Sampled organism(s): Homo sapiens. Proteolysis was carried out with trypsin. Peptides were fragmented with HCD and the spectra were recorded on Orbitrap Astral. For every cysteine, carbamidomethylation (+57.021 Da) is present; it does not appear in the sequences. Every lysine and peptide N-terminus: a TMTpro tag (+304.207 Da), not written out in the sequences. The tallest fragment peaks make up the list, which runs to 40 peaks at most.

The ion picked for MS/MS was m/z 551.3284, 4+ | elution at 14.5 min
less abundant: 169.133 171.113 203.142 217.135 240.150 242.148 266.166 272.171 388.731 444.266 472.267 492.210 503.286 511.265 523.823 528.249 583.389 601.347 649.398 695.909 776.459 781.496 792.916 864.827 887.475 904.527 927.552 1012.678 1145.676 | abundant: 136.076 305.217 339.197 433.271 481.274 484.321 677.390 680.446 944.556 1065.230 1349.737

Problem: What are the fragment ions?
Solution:
* 272.171 = y2+
* 484.321 = y4+
* 583.389 = y5+
* 680.446 = y6+
* 781.496 = y7+
* 944.556 = y8+
* 433.271 = b1+
* 677.390 = b3+
* 776.459 = b4+
* 904.527 = b5+
* 1145.676 = b8+
* 649.398 = a3+
* 171.113 = int(GL)
* 242.148 = int(GLA)
* 136.076 = imm(Y)

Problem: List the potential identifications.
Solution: {"QPFVQGLALYTPVVLPR": "99%"}

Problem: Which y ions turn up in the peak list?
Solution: y2, y4, y5, y6, y7 and y8.

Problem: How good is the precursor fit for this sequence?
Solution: From the calculated m/z, 551.3297, an error of -2.4 ppm follows.